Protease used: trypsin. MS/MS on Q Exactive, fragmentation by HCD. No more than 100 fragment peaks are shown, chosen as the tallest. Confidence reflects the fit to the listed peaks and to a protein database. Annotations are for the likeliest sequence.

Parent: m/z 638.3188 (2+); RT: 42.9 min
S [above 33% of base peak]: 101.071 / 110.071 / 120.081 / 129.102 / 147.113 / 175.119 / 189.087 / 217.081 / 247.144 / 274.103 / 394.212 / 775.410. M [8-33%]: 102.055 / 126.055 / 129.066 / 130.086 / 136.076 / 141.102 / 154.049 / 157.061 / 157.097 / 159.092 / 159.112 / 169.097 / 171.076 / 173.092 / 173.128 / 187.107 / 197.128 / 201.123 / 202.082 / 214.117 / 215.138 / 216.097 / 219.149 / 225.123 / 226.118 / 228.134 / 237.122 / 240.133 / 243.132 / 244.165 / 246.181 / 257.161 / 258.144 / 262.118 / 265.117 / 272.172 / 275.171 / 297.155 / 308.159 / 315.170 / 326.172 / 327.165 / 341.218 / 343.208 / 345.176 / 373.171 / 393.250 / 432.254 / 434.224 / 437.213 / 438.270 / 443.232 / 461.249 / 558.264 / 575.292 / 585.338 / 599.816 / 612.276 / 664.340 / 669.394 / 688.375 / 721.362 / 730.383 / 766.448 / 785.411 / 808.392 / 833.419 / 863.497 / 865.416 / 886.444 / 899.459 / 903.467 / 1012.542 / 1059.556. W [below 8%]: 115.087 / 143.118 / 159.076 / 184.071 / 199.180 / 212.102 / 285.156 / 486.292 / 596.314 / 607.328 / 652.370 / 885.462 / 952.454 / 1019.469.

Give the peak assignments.
147.113 is y1 +K, 275.171 is y2 +Q, 461.249 is y3 +W, 575.292 is y4 +N, 688.375 is y5 +L, 775.410 is y6 +S, 903.467 is y7 +Q, 1059.556 is y9 +GV, 217.081 is b2 +SE, 274.103 is b3 +G, 373.171 is b4 +V, 129.102 is y1-H2O, 130.086 is y1-NH3, 257.161 is y2-H2O, 258.144 is y2-NH3, 558.264 is y4-NH3, 885.462 is y7-H2O, 886.444 is y7-NH3, 443.232 is y7-H2O(2+), 189.087 is a2, 345.176 is a4, 285.156 is internal-GVQ, 101.071 is immonium Q, 102.055 is immonium E, 159.092 is immonium W

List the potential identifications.
SEGVQSLNWQK 0.99

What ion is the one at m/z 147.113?
The annotation at m/z 147.113 is y1, which stands for the last residue (K), charge 1+.

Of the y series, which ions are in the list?
y1, y2, y3, y4, y5, y6, y7 and y9.

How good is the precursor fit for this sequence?
The deviation from the calculated m/z of 638.3200 is -1.9 ppm.

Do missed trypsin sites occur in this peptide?
It has none.